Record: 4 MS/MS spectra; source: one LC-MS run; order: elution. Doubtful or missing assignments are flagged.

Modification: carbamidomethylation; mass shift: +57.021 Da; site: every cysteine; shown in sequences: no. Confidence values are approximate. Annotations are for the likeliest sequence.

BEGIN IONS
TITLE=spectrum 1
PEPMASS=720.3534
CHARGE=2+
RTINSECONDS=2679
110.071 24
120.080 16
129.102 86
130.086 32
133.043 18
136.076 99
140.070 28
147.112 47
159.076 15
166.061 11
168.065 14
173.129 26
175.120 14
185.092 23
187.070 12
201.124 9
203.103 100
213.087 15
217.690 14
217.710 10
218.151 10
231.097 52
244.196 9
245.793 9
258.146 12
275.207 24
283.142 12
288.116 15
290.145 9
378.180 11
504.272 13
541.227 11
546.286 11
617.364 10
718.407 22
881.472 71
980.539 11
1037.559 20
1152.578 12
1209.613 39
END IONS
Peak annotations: 129.10 (y1-18), 130.09 (y1-17), 136.08 (immonium Y), 147.11 (y1), 159.08 (int(EG-28)), 187.07 (int(EG)), 203.10 (a2), 213.09 (b2-18), 231.10 (b2), 275.21 (y2), 288.12 (b3), 504.27 (y4), 541.23 (b6-18), 617.36 (y5), 718.41 (y6), 881.47 (y7), 980.54 (y8), 1037.56 (y9), 1152.58 (y10), 1209.61 (y11)
Likeliest peptide: TEGDGVYTLNDKK [0.99]

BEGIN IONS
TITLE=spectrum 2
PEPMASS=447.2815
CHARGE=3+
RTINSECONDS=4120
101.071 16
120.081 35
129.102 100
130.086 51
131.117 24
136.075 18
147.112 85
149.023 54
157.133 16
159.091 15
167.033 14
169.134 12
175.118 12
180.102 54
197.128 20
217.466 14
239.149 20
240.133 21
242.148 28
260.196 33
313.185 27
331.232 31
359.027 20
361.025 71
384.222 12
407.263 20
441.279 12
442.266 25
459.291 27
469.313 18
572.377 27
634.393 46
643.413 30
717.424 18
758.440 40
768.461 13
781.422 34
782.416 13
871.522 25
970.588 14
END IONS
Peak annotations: 101.07 (immonium Q), 129.10 (y1-18), 130.09 (y1-17), 147.11 (y1), 242.15 (b2), 260.20 (y2), 313.19 (int(ALQ)), 331.23 (y3), 384.22 (int(ALQA)), 441.28 (b8^2), 442.27 (y4-17), 459.29 (y4), 469.31 (b4), 572.38 (y5), 643.41 (y6), 758.44 (y7), 768.46 (b7), 871.52 (y8), 970.59 (y9)
Likeliest peptide: LQKVLDALQAIK [0.99]
Organism: Homo sapiens

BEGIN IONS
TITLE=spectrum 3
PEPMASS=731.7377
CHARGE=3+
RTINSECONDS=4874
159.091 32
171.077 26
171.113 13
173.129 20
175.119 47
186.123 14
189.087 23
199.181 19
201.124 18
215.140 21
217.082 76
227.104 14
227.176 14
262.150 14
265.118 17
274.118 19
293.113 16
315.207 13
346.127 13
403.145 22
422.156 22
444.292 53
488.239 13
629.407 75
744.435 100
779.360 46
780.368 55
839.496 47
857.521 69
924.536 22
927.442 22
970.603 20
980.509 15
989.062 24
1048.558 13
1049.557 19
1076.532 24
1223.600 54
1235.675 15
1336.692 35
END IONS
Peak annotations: 171.11 (int(GI)), 175.12 (y1), 186.12 (int(GK)), 189.09 (a2), 199.18 (int(II-28)), 217.08 (b2), 227.18 (int(II)), 315.21 (y6^2), 346.13 (b3), 403.15 (b4), 444.29 (y4), 629.41 (y6), 744.44 (y7), 839.50 (y15^2), 857.52 (y8), 924.54 (y17^2), 970.60 (y9), 989.06 (y18^2), 1076.53 (b10), 1223.60 (b11), 1336.69 (b12)
Likeliest peptide: TDEGIAYRGLFIIDGKGVLR [0.99]
Organism: Homo sapiens

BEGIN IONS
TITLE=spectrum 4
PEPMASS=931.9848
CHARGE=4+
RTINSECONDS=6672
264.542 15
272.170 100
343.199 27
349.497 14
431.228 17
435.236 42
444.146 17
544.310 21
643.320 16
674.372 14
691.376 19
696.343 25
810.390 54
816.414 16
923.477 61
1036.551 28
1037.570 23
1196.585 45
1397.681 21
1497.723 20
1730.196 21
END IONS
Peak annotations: 272.17 (y2), 343.20 (b4), 431.23 (int(PSVF)), 435.24 (y3), 544.31 (int(PSVFI)), 691.38 (int(PSVFIF)), 696.34 (y5), 810.39 (y6), 923.48 (y7), 1036.55 (y8), 1196.59 (y9)
Likeliest peptide: TVAAPSVFIFPPSDEQLKSGTASVVCLLNNFYPR [0.60]

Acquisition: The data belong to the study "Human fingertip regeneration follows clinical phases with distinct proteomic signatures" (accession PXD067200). The material is from Homo sapiens. Recorded for this sample: material: wound fluid; clinical group: fingertip amputation wound; treatment: silicone finger cap. The peptides result from digestion with trypsin. Data acquired on Q Exactive HF.